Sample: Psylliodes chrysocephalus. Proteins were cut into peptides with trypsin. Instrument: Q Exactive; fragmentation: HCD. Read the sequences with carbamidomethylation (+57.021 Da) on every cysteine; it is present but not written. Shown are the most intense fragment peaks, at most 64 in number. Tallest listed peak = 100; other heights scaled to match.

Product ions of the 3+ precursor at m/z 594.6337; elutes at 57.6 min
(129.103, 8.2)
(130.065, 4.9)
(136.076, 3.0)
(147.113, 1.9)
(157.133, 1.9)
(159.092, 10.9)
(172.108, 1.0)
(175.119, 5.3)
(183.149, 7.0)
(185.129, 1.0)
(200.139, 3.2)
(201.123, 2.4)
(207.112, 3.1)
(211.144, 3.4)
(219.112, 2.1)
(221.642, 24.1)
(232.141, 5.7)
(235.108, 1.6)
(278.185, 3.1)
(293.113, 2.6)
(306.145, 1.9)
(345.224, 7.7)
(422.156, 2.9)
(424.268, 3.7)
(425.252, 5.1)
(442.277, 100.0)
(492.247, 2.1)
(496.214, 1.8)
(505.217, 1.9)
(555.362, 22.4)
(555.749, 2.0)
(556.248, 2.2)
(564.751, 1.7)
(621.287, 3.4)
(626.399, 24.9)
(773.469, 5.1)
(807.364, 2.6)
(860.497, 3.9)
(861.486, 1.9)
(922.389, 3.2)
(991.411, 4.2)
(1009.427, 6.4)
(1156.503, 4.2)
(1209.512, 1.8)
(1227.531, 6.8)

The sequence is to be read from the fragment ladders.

In neutral form, the 3+ precursor at m/z 594.6337 has a mass of 1780.879 Da.

Series: y; read from: C-terminus; start: water plus a proton (19.018):
y1 175.119: +156.101 = R
y2 232.141: +57.022 = G
y3 345.224: +113.083 = L/I
y4 442.277: +97.053 = P
y5 555.362: +113.085 = L/I
y6 626.399: +71.037 = A
y7 773.469: +147.070 = F
y8 860.497: +87.028 = S
Step from the final y ion to the whole peptide (MH+): 921.39 = a stretch that the mass alone does not identify

b-ion series, N-terminus onward, starting at 1.007 (a proton):
b2 200.139: +199.132 = a gap that may be A + K (this step gives no order)
b4 492.247: +292.108 = a gap that may be E + Y (this step gives no order)
b5 621.287: +129.040 = E
b6 807.364: +186.077 = W
b7 922.389: +115.025 = D
b8 1009.427: +87.038 = S
b9 1156.503: +147.076 = F
b10 1227.531: +71.028 = A

That gives <gap 199.132><gap 292.108>EWDSFALPLGR; these steps do not settle the rest. I and L are not distinguished.

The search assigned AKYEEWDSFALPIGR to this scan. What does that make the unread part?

AK weighs 199.132, for the gap of 199.132.
YE weighs 292.106, for the gap of 292.108.
Calculated mass 1780.878 Da; observed 1780.879 Da.

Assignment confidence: secure
Ions assigned: {"imm. Y": 136.076, "int. AL-CO": 157.133, "imm. W": 159.092, "y1": 175.119, "int. LP-CO": 183.149, "int. AL": 185.129, "b2": 200.139, "int. SF-CO": 207.112, "int. LP": 211.144, "int. FA": 219.112, "y4 2+": 221.642, "y2": 232.141, "int. SF": 235.108, "y5 2+": 278.185, "int. YE": 293.113, "int. SFA": 306.145, "y3": 345.224, "int. YEE": 422.156, "y4-H2O": 424.268, "y4-NH3": 425.252, "y4": 442.277, "b4": 492.247, "b8-H2O 2+": 496.214, "b8 2+": 505.217, "y5": 555.362, "b5": 621.287, "y6": 626.399, "y7": 773.469, "b6": 807.364, "y8": 860.497, "b7": 922.389, "b8-H2O": 991.411, "b8": 1009.427, "b9": 1156.503, "b10-H2O": 1209.512, "b10": 1227.531}